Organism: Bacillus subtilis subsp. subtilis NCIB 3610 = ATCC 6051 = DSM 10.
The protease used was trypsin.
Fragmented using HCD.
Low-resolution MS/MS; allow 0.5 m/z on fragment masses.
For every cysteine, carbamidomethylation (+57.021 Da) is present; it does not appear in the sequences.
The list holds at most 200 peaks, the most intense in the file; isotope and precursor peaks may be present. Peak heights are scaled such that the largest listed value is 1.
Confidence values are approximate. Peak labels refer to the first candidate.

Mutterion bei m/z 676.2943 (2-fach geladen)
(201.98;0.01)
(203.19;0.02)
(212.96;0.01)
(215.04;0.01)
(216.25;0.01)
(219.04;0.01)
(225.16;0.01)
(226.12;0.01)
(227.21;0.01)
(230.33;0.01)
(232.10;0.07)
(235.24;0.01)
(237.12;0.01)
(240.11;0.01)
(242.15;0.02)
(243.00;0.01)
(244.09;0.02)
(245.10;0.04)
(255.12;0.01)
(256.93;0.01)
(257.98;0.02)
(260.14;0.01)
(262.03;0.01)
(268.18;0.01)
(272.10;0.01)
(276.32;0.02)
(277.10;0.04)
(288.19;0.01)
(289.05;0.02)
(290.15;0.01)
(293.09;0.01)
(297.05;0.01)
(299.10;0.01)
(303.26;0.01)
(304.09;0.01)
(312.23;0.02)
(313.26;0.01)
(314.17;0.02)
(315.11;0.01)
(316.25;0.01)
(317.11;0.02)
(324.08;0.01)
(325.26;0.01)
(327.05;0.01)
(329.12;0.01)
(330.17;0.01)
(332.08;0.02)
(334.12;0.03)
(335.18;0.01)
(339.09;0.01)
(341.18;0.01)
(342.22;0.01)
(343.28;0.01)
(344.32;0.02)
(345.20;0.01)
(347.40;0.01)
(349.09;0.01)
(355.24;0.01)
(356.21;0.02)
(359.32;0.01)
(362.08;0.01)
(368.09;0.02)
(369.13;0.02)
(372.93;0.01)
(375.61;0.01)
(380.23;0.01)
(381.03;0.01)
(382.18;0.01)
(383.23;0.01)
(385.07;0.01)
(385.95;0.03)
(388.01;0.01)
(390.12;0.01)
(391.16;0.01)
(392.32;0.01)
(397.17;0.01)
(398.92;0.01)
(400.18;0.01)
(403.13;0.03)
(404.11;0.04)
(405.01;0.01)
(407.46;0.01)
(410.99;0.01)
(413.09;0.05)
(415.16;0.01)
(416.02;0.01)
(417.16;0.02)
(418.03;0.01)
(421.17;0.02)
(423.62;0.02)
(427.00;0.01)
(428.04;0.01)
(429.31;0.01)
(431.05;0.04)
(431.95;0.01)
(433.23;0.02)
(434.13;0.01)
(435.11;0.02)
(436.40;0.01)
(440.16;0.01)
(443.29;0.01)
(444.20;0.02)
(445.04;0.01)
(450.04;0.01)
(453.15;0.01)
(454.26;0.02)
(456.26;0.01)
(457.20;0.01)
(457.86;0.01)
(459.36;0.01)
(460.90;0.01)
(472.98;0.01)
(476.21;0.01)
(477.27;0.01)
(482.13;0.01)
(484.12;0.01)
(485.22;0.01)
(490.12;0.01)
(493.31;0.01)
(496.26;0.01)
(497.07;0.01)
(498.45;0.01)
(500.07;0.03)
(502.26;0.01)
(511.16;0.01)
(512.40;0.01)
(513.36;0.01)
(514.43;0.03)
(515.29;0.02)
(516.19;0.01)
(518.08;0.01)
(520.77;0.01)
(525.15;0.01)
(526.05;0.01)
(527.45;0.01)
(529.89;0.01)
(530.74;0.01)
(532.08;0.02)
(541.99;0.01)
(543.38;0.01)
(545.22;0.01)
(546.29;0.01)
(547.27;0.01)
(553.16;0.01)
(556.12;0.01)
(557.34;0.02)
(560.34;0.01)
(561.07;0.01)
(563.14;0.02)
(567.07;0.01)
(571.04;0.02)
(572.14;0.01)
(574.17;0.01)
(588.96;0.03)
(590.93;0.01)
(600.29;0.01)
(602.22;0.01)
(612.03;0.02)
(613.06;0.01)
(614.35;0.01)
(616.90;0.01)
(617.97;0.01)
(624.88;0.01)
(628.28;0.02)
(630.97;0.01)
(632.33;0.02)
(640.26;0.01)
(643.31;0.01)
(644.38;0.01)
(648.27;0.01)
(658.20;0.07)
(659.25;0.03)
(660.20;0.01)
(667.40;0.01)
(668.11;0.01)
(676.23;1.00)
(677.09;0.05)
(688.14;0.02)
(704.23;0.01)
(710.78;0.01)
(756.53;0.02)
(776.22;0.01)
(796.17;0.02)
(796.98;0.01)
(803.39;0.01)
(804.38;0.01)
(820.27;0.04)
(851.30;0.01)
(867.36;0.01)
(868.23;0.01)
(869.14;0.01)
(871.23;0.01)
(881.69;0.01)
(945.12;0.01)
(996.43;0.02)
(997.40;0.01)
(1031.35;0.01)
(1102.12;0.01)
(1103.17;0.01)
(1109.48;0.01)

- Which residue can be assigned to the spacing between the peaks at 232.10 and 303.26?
  That is a gap of 71.16, so it matches alanine (A) (residue mass 71.04).

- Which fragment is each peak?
  232.10 = y2, 289.05 = a3, 303.26 = y3, 317.11 = b3, 390.12 = y4, 404.11 = b4, 405.01 = b4 M+1, 532.08 = b5, 667.40 = prec-H2O++, 776.22 = b7, 820.27 = y8

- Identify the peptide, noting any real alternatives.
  {"DSNSQPM[Oxidation]SVSAVN": "highly likely"}

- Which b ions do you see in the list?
  b3, b4, b5 and b7.

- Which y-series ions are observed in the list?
  y2, y3, y4 and y8.